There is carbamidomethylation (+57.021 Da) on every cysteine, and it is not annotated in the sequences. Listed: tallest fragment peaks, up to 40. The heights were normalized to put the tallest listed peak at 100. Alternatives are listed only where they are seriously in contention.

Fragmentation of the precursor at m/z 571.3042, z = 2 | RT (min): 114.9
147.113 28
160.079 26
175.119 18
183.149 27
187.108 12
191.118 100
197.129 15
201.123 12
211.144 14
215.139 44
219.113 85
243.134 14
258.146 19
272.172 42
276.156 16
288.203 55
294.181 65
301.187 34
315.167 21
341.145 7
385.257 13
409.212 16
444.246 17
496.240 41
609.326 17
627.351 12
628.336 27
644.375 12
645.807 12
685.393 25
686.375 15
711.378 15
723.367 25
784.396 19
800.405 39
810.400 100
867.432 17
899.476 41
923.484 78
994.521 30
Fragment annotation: 147.113 is y1 +K; 294.181 is y2 +F; 409.212 is y3 +D; 496.240 is y4 +S; 609.326 is y5 +L; 723.367 is y6 +N; 810.400 is y7 +S; 923.484 is y8 +L; 994.521 is y9 +A; 219.113 is b2 +FA; 191.118 is a2; 201.123 is internal-LS; 315.167 is internal-LSN
Putative peptide: FALSNLSDFK [good, 90%]
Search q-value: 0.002; From protein: Valine--tRNA ligase (valS, Q6MQK8); Residues: 587-596; Measured neutral mass: 1140.594 Da

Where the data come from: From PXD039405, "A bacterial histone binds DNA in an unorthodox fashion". Experimental condition: organism: Bdellovibrio bacteriovorus; material: cells; extract: whole cell extract; method: Q Exactive, HCD, 120 min gradient. The enzyme used for digestion was trypsin. MS2 fragmentation method: HCD.